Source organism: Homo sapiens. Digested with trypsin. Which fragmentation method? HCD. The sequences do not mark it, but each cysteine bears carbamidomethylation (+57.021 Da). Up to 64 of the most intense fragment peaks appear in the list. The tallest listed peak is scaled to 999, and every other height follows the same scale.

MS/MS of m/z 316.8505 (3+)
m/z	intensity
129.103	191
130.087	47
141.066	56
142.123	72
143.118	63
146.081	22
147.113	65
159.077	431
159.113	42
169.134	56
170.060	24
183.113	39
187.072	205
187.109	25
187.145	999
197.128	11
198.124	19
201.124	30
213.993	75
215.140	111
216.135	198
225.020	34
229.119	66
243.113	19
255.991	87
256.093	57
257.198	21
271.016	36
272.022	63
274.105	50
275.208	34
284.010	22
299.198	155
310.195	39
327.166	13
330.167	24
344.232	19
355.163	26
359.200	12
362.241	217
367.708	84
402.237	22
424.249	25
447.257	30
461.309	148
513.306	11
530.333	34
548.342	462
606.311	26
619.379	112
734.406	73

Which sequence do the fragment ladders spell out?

The precursor at m/z 316.8505 with charge 3+ has a neutral mass of 947.530 Da.

y series, read from the C-terminus, starting from water plus a proton (19.018):
y1 147.113: +128.095 = K
y2 275.208: +128.095 = K
y3 362.241: +87.033 = S
y4 461.309: +99.068 = V
y5 548.342: +87.033 = S
y6 619.379: +71.037 = A
y7 734.406: +115.027 = D
The gap from the last y ion to the whole peptide (MH+) is 214.13, which corresponds to a gap that could be L/I + T

b series, N-terminal end first, starting from the mass of a proton (1.007):
b2 215.140: +214.133 = a gap that could be L/I + T
b3 330.167: +115.027 = D

Together the steps give <gap 214.133>DASVSKK, with each open stretch written as its mass.

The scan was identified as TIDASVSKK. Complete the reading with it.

TI accounts for the 214.133 gap (calc. 214.132).
The peptide's calculated mass is 947.529 Da.

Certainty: firm
Assignments:
* 129.103 = y1-H2O
* 130.087 = y1-NH3
* 141.066 = AS-H2O internal
* 147.113 = y1
* 159.077 = AS internal
* 159.113 = SV-CO internal
* 187.072 = DA internal
* 187.109 = SV internal
* 187.145 = a2
* 197.128 = b2-H2O
* 198.124 = SK-H2O internal
* 201.124 = ID-CO internal
* 215.140 = b2
* 216.135 = SK internal
* 229.119 = ID internal
* 256.093 = DAS-H2O internal
* 257.198 = y2-H2O
* 274.105 = DAS internal
* 275.208 = y2
* 310.195 = y6 2+
* 330.167 = b3
* 344.232 = y3-H2O
* 362.241 = y3
* 367.708 = y7 2+
* 402.237 = SVSK internal
* 424.249 = y8 2+
* 461.309 = y4
* 530.333 = y5-H2O
* 548.342 = y5
* 619.379 = y6
* 734.406 = y7